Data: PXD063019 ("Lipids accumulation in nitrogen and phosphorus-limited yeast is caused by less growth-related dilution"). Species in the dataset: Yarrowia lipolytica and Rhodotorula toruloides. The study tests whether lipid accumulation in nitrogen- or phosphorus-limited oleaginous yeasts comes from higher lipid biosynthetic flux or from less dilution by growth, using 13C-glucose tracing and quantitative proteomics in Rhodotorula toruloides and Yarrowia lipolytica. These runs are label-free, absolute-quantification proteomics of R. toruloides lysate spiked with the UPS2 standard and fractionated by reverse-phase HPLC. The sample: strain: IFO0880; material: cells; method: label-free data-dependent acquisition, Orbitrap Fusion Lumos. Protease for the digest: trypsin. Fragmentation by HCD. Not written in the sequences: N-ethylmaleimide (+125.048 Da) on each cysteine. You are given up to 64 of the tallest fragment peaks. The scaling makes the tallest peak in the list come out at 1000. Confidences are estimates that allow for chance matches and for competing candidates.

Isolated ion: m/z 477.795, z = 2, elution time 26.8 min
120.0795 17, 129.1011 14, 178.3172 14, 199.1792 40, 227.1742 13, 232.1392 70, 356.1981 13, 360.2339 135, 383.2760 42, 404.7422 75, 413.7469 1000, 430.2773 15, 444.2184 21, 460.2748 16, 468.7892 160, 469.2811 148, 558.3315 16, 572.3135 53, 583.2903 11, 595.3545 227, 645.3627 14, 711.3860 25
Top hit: LIRPDGRK (very likely)
Modified residues: none
Molecular formula: C41H75N15O11
Explained intensity: 44%
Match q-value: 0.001
Precursor neutral mass: 953.575 Da
Assignments: b5 = 595.3545, precursor-18^2+ = 468.7892, precursor-17^2+ = 469.2811, y3 = 360.2339, b7^2+ = 404.7422, y5 = 572.3135, b3 = 383.2760, a2 = 199.1792, y6-17 = 711.3860, y1-18 = 129.1011, y6-17^2+ = 356.1981, b2 = 227.1742